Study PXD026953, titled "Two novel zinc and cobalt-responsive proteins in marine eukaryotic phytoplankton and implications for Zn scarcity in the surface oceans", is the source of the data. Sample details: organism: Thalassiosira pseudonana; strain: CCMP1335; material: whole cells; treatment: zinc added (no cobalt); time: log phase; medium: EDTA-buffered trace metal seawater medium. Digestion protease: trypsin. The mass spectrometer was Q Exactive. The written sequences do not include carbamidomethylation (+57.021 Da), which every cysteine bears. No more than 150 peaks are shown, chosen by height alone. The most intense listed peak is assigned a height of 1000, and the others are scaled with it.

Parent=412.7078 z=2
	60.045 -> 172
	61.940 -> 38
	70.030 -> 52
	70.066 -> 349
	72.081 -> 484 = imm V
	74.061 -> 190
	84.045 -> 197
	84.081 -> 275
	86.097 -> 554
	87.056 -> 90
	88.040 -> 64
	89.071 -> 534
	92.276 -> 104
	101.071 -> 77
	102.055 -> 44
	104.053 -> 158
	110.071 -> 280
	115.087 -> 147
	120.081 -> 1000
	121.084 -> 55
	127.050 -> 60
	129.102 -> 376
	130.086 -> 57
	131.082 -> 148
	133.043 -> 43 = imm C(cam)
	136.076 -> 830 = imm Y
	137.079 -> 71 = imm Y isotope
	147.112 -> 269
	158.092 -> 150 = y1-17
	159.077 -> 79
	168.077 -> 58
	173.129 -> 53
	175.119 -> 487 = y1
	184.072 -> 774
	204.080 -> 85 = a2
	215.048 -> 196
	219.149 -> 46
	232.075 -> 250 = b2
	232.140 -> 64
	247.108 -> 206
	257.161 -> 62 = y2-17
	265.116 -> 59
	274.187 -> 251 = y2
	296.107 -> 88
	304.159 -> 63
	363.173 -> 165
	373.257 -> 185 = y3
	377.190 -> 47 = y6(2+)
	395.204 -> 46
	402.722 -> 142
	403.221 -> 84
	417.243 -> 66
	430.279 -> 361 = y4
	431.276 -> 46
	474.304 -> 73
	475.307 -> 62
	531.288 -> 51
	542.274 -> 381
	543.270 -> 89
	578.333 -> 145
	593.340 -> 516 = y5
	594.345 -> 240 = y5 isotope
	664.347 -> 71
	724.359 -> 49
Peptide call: ACYGVVR
Probability: 99%
Mods: only the fixed ones
Elemental formula: C35H57N11O10S
Backbone bonds with an ion: 6 of 6
Observed mass: 823.401 Da